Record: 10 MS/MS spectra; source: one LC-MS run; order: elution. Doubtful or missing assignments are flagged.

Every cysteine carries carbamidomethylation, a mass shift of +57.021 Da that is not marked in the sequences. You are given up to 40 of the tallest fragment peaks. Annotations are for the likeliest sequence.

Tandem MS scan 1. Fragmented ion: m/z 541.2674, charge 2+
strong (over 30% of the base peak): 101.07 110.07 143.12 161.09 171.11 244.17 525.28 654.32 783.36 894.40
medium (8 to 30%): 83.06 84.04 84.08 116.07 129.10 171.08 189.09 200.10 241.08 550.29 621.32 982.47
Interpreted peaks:
y2 +PK	244.17
y5 +GSH	525.28
y6 +Q[Deamidated]	654.32
y7 +E	783.36
y9 +AQ	982.47
b2 +VA	171.11
y1-H2O	129.10
y8-NH3	894.40
a2	143.12
int. AQ	200.10
immonium E-H2O	84.04
immonium K-NH3	84.08
immonium Q	101.07
immonium H	110.07
Best match: VAQEQ[Deamidated]GSHPK [99%]

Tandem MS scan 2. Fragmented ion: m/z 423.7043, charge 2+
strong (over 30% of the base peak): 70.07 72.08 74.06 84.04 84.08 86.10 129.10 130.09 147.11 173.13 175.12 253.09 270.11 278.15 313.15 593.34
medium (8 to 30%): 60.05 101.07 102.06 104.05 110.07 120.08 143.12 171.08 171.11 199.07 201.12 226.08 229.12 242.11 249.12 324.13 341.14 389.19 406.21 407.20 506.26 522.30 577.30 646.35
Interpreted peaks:
y1 +K	147.11
y2 +M	278.15
y3 +E	407.20
y4 +V	506.26
y5 +A	577.30
b2 +TD[Dehydrated]	199.07
b3 +A	270.11
b4 +A	341.14
y1-H2O	129.10
y1-NH3	130.09
y3-H2O	389.19
a1	74.06
a2	171.08
a3	242.11
a4	313.15
immonium V	72.08
immonium E-H2O	84.04
immonium K-NH3	84.08
immonium E	102.06
immonium M	104.05
Best match: TD[Dehydrated]AAVEMK [65%]; or T[Dehydrated]DAAVEMK [25%]
Too few site-determining ions to place the modification firmly.

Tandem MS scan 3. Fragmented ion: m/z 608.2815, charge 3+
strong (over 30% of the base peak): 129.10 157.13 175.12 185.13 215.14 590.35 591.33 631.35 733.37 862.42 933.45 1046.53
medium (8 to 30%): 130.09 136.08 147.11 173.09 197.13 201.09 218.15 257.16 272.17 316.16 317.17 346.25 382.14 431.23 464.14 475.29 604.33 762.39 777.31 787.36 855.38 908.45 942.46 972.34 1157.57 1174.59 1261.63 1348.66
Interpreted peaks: no ion series assigned
Best match: unknown

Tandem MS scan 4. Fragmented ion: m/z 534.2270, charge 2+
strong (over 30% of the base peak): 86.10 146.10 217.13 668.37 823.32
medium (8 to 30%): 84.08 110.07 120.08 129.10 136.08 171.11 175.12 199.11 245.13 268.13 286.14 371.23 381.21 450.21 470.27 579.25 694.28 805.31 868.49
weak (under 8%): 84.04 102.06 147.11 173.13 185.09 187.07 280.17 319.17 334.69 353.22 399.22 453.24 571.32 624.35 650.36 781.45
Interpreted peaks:
y1 +R	175.12
y3 +SG	319.17
y4 +M	450.21
y5 +E	579.25
y6 +D	694.28
y7 +E	823.32
b2 +[Delta:H(2)C(2)]-AF	245.13
y7-H2O	805.31
a2	217.13
immonium E-H2O	84.04
immonium E	102.06
immonium F	120.08
Best match: [Delta:H(2)C(2)]-AFEDEMSGR [70%]

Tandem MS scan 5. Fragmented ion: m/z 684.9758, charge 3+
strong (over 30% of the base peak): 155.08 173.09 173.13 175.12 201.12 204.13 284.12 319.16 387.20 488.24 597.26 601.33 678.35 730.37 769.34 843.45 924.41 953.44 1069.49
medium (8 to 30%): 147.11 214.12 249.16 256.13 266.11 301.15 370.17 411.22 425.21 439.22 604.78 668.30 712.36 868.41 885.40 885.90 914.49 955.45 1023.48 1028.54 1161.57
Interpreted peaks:
y1 +K	147.11
y2 +G	204.13
y3 +D	319.16
y6 +PYV	678.35
y10	1161.57
y15 2+	885.40
b2 +[Delta:H(2)C(2)]-EQ	284.12
y3-H2O	301.15
b2-H2O	266.11
a2	256.13
y15 2+ M+1	885.90
Best match: [Delta:H(2)C(2)]-EQADYCVSHMKPYVDGK [40%]

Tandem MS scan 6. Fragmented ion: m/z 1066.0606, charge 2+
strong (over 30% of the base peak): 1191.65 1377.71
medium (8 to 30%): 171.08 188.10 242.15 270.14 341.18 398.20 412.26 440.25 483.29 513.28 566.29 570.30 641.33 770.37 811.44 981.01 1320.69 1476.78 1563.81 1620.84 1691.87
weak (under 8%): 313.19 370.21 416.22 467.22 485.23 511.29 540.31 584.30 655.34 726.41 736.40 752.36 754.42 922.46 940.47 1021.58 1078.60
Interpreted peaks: no ion series assigned
Best match: unknown

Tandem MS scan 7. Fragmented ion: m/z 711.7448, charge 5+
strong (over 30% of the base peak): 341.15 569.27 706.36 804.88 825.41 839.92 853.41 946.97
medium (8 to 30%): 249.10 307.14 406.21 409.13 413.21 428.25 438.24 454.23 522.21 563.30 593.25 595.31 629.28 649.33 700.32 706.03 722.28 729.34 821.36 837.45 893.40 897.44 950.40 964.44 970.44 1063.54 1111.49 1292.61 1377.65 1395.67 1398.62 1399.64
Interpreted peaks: no ion series assigned
Best match: no peptide assigned

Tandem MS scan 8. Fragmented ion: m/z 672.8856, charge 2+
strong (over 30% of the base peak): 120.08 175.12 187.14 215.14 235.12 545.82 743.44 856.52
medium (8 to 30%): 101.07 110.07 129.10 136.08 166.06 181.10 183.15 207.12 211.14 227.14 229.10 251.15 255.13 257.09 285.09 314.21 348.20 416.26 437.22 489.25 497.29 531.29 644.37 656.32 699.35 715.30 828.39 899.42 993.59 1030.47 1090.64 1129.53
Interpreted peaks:
y1 +R	175.12
y3 +QL	416.26
y4 +D	531.29
y5 +L	644.37
y6 +V	743.44
y7 +L	856.52
y8 +H	993.59
y8 2+	497.29
y9 +P	1090.64
y9 2+	545.82
b2 +[Delta:H(2)C(2)]-LD	255.13
b4 +PH	489.25
a2	227.14
int. PH-CO	207.12
int. PH	235.12
int. HL	251.15
int. PHL	348.20
immonium Q	101.07
immonium H	110.07
Best match: [Delta:H(2)C(2)]-LDPHLVLDQLR [90%]

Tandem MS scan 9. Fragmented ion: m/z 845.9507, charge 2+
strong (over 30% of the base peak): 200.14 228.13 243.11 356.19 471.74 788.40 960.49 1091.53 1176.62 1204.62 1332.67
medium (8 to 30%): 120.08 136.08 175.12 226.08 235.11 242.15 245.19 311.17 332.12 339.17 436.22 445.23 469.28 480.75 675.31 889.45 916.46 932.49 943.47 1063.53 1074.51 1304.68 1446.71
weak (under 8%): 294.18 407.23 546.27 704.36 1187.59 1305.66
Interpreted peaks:
y2 +LL	245.19
b7	788.40
b8 +T	889.45
b8 2+	445.23
b9 +A	960.49
b9 2+	480.75
b10 +M	1091.53
b10 2+	546.27
b11 +L	1204.62
b12 +Q	1332.67
b13 +N	1446.71
b4-NH3	436.22
b9-H2O 2+	471.74
b11-NH3	1187.59
a9	932.49
a10	1063.53
a11	1176.62
a12	1304.68
int. NL-CO	200.14
int. NL	228.13
int. YA	235.11
int. LQ	242.15
int. QN	243.11
int. LQN	356.19
immonium Y	136.08
Best match: QARPTYATAMLQNLL [99%]

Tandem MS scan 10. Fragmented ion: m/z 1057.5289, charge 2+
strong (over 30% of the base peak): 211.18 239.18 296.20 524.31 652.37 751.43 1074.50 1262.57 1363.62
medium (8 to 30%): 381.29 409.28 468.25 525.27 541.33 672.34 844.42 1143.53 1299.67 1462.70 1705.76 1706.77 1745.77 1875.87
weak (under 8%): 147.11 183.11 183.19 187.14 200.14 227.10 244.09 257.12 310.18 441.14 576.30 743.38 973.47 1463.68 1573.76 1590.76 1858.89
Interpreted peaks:
y1 +K	147.11
y2 +Y	310.18
y4 +SA	468.25
y5 +G	525.27
y6 +F	672.34
y7 +A	743.38
y8 +T	844.42
y9 +E	973.47
y10 +T	1074.50
y12 +GM	1262.57
y13 +T	1363.62
y14 +V	1462.70
y15 +Q	1590.76
y16 +D	1705.76
y18 +GL	1875.87
b2 +[Delta:H(2)C(2)]-IV	239.18
b3 +G	296.20
b4 +L	409.28
b5 +D	524.31
b6 +Q	652.37
b7 +V	751.43
a2	211.18
a4	381.29
int. DQ	244.09
y16 M+1	1706.77
Best match: [Delta:H(2)C(2)]-IVGLDQVTGMTETAFGSAYK [90%]

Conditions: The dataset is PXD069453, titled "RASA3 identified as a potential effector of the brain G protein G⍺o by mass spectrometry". The analysed material came from Mus musculus. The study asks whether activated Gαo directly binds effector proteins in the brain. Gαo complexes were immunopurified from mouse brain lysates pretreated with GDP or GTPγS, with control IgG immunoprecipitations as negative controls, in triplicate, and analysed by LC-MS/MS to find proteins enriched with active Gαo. Sample conditions: material: whole brain lysate immunoprecipitate; treatment: anti-Gαo IP, GDP; dose: 100 µM nucleotide; extract: gel plug in-gel tryptic digest. The sample was digested using trypsin. Acquisition was done on Q Exactive Plus.